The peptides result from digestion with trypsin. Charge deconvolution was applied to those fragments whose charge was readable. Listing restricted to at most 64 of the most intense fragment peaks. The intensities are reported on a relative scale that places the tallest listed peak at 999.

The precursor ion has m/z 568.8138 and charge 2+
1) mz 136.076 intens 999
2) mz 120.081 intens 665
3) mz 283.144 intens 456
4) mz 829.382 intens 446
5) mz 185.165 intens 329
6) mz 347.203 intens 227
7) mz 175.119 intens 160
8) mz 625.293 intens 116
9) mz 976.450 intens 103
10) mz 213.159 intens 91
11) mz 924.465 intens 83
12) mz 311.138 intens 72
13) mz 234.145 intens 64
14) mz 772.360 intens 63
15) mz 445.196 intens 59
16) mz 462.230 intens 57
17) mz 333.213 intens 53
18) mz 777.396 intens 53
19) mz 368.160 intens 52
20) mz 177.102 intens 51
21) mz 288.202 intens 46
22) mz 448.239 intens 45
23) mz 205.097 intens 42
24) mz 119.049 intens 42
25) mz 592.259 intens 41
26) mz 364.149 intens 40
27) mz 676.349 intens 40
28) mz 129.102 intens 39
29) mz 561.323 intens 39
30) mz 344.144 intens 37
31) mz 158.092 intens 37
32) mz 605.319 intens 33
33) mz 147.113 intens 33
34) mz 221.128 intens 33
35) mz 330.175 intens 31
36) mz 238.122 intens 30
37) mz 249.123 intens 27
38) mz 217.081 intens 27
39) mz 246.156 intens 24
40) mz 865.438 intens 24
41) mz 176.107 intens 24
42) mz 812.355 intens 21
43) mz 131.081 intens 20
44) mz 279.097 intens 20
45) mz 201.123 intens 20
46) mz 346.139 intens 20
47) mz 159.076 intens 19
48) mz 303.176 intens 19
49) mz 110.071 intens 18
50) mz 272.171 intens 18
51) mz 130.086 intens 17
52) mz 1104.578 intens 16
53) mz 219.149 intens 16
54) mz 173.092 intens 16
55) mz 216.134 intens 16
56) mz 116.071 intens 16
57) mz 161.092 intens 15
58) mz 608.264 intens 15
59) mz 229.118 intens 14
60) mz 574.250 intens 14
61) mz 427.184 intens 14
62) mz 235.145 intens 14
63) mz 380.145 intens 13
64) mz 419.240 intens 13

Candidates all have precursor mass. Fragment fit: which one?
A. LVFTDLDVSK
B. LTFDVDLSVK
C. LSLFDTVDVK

Pick A, LVFTDLDVSK. In terms of matched b and y ions, the counts are 9 for A, 3 for B and 4 for C.

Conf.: confident
Assignments: immonium F = 120.08; y1-H2O = 129.10; y1-NH3 = 130.09; y1 = 147.11; a2 = 185.17; b2 = 213.16; y2-H2O = 216.13; y2 = 234.15; y2 isotope = 235.15; y3 = 333.21; int(DLD) = 344.14; int(FTD-H2O) = 346.14; int(FTD) = 364.15; y4 = 448.24; y5 = 561.32; y6 = 676.35; y7 = 777.40; y8 = 924.47